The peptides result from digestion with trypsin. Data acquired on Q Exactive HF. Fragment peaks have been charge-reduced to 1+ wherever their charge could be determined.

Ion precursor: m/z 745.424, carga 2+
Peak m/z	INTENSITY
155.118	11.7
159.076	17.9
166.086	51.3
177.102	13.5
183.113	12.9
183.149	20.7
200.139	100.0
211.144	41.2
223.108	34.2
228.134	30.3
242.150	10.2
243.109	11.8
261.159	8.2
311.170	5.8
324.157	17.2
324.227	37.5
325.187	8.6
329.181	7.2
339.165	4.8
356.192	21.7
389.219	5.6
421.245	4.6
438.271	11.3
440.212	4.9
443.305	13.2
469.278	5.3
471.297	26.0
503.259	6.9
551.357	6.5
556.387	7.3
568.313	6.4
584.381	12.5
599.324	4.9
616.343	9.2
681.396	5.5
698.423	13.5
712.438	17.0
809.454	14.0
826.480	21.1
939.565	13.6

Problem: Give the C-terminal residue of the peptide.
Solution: F, phenylalanine.

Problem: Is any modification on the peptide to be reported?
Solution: No, none to report.

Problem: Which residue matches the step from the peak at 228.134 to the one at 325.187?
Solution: The gap amounts to 97.053; the matching residue is proline (P) at residue mass 97.053.

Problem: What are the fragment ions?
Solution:
166.09	y1 +F
223.11	y2 +G
324.16	y3 +T
228.13	b2 +NI
325.19	b3 +P
438.27	b4 +L
551.36	b5 +L
698.42	b6 +F
939.57	b8 +LQ
421.25	b4-NH3
681.40	b6-NH3
200.14	a2
159.08	internal TG
183.15	internal IP-CO
211.14	internal IP
242.15	internal LQ
243.11	internal QN
261.16	internal LF
311.17	internal NIT-H2O
324.23	internal IPL
329.18	internal NIT
356.19	internal LQN
389.22	internal FLQ
469.28	internal LQNI
471.30	internal PLLF
503.26	internal FLQN
584.38	internal PLLFL
712.44	internal PLLFLQ

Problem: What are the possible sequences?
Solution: NIPLLFLQNITGF - 98%

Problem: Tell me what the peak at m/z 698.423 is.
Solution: m/z 698.423 is due to b6, that is, the first 6 residues (NIPLLF), charge 1+.

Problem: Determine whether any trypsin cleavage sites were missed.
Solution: The peptide contains none.

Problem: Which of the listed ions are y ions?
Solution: y1, y2 and y3.